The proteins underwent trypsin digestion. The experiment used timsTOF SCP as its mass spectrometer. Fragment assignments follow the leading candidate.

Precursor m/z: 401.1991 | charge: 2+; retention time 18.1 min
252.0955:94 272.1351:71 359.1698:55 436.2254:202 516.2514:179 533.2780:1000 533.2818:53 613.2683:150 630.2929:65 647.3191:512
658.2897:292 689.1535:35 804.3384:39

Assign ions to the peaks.
647.3191 -> y5, 436.2254 -> y3, 516.2514 -> y4-NH3, 252.0955 -> b3-NH3, 272.1351 -> y2-NH3, 630.2929 -> y5-NH3, 359.1698 -> internal NPF, 533.2818 -> y4

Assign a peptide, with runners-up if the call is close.
GPNPFNR
Confidence in the match: secure